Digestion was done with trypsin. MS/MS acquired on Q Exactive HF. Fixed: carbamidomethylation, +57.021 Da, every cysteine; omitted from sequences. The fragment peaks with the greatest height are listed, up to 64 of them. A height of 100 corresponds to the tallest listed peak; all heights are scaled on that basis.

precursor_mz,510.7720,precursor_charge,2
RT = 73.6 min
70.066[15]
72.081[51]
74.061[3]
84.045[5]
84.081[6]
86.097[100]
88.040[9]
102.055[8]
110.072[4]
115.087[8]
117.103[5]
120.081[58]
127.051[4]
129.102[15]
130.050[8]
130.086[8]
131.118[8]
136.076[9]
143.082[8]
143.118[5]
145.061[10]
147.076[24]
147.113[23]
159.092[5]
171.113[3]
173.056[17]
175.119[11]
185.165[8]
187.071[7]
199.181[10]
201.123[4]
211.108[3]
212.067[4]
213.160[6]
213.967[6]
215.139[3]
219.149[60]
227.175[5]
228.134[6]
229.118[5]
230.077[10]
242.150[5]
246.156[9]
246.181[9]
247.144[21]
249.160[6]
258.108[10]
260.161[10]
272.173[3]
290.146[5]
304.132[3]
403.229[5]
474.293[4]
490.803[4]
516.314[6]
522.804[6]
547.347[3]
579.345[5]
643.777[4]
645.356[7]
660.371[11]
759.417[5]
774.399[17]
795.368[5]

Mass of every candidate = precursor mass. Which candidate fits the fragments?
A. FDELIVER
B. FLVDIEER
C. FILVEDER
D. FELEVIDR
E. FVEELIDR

E = FVEELIDR. Matched ions (b and y): 3 for A, 1 for B, 1 for C, 3 for D and 7 for E.

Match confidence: 99%
Peaks accounted for: 175.119 is y1, 290.146 is y2, 403.229 is y3, 516.314 is y4, 645.356 is y5, 774.399 is y6, 247.144 is b2, 219.149 is a2, 199.181 is internal-LI-CO, 201.123 is internal-VE-CO, 211.108 is internal-VE-H2O, 227.175 is internal-LI, 229.118 is internal-VE, 72.081 is imm. V, 84.045 is imm. E-H2O, 86.097 is imm. L/I, 88.040 is imm. D, 102.055 is imm. E, 120.081 is imm. F